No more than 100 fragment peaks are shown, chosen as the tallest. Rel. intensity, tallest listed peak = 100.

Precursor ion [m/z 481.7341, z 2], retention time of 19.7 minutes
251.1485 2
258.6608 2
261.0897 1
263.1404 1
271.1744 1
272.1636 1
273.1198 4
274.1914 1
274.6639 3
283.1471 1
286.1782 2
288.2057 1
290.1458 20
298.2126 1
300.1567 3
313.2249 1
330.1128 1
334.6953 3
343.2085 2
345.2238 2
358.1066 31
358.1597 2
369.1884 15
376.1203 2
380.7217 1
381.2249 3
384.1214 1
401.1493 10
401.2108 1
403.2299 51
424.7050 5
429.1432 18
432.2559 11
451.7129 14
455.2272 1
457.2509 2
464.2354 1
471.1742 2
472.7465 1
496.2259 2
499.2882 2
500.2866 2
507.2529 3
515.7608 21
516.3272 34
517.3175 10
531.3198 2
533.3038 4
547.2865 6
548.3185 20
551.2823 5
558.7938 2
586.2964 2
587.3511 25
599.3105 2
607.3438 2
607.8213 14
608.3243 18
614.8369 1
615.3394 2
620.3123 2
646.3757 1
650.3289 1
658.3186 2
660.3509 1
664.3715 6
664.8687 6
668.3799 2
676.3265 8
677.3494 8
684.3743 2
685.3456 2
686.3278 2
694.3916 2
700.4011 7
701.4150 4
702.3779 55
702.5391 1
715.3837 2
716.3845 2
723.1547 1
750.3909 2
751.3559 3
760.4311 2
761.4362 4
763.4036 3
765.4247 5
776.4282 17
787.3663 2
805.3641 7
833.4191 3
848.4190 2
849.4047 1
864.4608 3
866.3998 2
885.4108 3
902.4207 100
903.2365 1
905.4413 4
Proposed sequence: EMDALIDR
Match probability: 0.99
Mods: none; Formula: C39H67N11O15S; Monoisotopic mass: 961.4539 Da; Intensity explained: 32%; Backbone bonds with an ion: 6 of 7; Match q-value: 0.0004; Protein match: Peptidyl-tRNA hydrolase (pth, Q1D292); Measured neutral mass: 961.454 Da; Order not shown by the fragments: D7-R8
Ions assigned: y4++ at 258.6608; b2 at 261.0897; y2-NH3 at 273.1198; y2 at 290.1458; internal ALI at 298.2126; internal DAL at 300.1567; b3-H2O at 358.1066; b3 at 376.1203; y3 at 403.2299; b4-H2O at 429.1432; y4-NH3 at 499.2882; y5 at 587.3511; y6-H2O at 684.3743; y6-NH3 at 685.3456; y6 at 702.3779; y7 at 833.4191
Further peaks fit a co-eluting peptide: LILAKPEEDSLGR, charge 3, m/z 480.94; its peaks: y3 at 345.2238; y4 at 432.2559; y5 at 547.2865; y6 at 676.3265; y7 at 805.3641; y8 at 902.4207

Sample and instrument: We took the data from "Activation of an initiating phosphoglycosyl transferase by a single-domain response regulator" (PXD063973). Species sampled: Myxococcus xanthus DK 1622. Experimental condition: strain: DK1622 background; material: cells. The peptides come from proteins digested with trypsin. Recorded with HCD fragmentation (instrument: Orbitrap Exploris 480).